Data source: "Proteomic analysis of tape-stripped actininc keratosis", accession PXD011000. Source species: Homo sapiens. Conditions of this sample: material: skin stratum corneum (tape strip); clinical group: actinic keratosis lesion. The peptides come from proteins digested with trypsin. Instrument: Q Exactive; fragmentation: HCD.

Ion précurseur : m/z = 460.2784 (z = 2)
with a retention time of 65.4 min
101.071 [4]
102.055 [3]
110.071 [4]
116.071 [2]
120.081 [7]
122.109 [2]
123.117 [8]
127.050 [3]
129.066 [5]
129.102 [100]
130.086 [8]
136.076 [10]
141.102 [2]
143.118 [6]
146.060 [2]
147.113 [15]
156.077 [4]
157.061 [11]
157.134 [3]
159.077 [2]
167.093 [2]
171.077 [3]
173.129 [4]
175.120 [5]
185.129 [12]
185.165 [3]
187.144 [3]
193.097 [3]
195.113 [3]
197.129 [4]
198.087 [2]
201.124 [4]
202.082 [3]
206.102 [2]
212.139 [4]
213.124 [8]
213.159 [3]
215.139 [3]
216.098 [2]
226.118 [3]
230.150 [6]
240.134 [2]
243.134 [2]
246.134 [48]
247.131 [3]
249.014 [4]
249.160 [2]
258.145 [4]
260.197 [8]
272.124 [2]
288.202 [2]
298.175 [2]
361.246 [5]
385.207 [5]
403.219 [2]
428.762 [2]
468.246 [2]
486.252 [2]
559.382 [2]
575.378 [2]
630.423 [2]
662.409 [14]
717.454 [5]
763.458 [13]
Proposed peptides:
- (cam)-VTSTLTIK (high)
Intensity explained: 46%
Bond coverage: 6 of 7
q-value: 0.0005
Stretches of unproven order: T4-L5
Ion assignments:
101.071 [4] "unassigned"
102.055 [3] "unassigned"
110.071 [4] "unassigned"
116.071 [2] "unassigned"
120.081 [7] "unassigned"
122.109 [2] "unassigned"
123.117 [8] "unassigned"
127.050 [3] "unassigned"
129.066 [5] "unassigned"
129.102 [100] "a1"
130.086 [8] "y1-NH3"
136.076 [10] "unassigned"
141.102 [2] "unassigned"
143.118 [6] "unassigned"
146.060 [2] "unassigned"
147.113 [15] "y1"
156.077 [4] "unassigned"
157.061 [11] "unassigned"
157.134 [3] "unassigned"
159.077 [2] "unassigned"
167.093 [2] "unassigned"
171.077 [3] "unassigned"
173.129 [4] "unassigned"
175.120 [5] "unassigned"
185.129 [12] "unassigned"
185.165 [3] "unassigned"
187.144 [3] "internal TL-CO"
193.097 [3] "unassigned"
195.113 [3] "unassigned"
197.129 [4] "internal TL-H2O"
198.087 [2] "unassigned"
201.124 [4] "unassigned"
202.082 [3] "unassigned"
206.102 [2] "unassigned"
212.139 [4] "unassigned"
213.124 [8] "unassigned"
213.159 [3] "unassigned"
215.139 [3] "internal TL"
216.098 [2] "unassigned"
226.118 [3] "unassigned"
230.150 [6] "a2"
240.134 [2] "b2-H2O"
243.134 [2] "unassigned"
246.134 [48] "unassigned"
247.131 [3] "unassigned"
249.014 [4] "unassigned"
249.160 [2] "unassigned"
258.145 [4] "b2"
260.197 [8] "y2"
272.124 [2] "unassigned"
288.202 [2] "unassigned"
298.175 [2] "unassigned"
361.246 [5] "y3"
385.207 [5] "unassigned"
403.219 [2] "internal TSTL"
428.762 [2] "unassigned"
468.246 [2] "unassigned"
486.252 [2] "unassigned"
559.382 [2] "unassigned"
575.378 [2] "y5"
630.423 [2] "unassigned"
662.409 [14] "y6"
717.454 [5] "unassigned"
763.458 [13] "y7"